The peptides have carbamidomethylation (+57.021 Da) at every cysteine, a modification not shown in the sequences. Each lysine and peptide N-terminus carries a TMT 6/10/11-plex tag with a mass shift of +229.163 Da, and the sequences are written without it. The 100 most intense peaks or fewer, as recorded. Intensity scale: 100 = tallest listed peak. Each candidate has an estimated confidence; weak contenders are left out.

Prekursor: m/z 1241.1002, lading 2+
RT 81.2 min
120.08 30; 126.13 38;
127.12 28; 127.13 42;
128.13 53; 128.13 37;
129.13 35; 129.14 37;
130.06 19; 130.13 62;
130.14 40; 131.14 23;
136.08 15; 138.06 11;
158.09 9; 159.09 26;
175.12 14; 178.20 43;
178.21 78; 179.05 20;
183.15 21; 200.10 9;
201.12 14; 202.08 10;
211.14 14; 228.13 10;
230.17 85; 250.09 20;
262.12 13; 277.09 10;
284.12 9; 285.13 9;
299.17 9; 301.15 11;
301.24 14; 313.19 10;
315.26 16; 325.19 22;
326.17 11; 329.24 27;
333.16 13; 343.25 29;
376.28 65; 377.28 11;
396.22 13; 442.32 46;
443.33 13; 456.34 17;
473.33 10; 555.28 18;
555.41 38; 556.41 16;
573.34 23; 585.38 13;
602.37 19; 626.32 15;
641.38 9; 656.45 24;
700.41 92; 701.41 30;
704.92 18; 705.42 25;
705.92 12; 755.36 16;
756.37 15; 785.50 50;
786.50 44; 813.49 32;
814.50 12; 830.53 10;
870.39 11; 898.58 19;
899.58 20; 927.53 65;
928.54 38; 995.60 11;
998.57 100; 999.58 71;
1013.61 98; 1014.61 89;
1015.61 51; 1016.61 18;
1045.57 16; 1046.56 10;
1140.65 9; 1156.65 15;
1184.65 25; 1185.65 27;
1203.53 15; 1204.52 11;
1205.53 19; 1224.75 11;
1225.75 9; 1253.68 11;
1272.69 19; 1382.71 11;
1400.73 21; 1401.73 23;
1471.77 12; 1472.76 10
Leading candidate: ILEDLNAWSEAQNFANSVAC, 0.99
PTMs: only the fixed ones
Theoretical neutral mass: 2480.1845 Da
Mass error: +0.6 ppm
Matched intensity: 53%
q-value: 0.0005
From protein: Carboxylesterase 3A (Ces3a, Q63880)
Location: 265-284
Observed mass: 2480.186 Da
Specificity: one end was not made by the enzyme
Annotated peaks:
m/z 179.05: y1 +C
m/z 250.09: y2 +A
m/z 343.25: b1 +I
m/z 456.34: b2 +L
m/z 585.38: b3 +E
m/z 700.41: b4 +D
m/z 813.49: b5 +L
m/z 927.53: b6 +N
m/z 998.57: b7 +A
m/z 1184.65: b8 +W
m/z 1400.73: b10 +SE
m/z 1471.77: b11 +A
m/z 1253.68: b9-H2O
m/z 1382.71: b10-H2O
m/z 315.26: a1
m/z 785.50: a5
m/z 1156.65: a8
m/z 299.17: internal-LNA
m/z 301.15: internal-NSV
m/z 333.16: internal-NFA
m/z 120.08: imm F
m/z 159.09: imm W
m/z 230.17: whole tag
m/z 126.13: reporter ion
m/z 127.12: reporter ion
m/z 127.13: reporter ion
m/z 128.13: reporter ion
m/z 128.13: reporter ion
m/z 129.13: reporter ion
m/z 129.14: reporter ion
m/z 130.13: reporter ion
m/z 130.14: reporter ion
m/z 131.14: reporter ion
m/z 701.41: b4 isotope
m/z 786.50: a5 isotope
m/z 814.50: b5 isotope
m/z 928.54: b6 isotope
m/z 999.58: b7 isotope
m/z 1185.65: b8 isotope
m/z 1401.73: b10 isotope
m/z 1472.76: b11 isotope

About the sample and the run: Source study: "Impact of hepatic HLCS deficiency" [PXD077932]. Material from Mus musculus was analysed. Experimental condition: run type: fraction series; material: liver; genotype: Hlcs floxed; time: 24 h fasted; tmt mix: eGFP-injected control and iCre-injected Hlcs liver knockout; fraction: 5. The digest was prepared with trypsin. These are HCD spectra acquired on Orbitrap Fusion Lumos.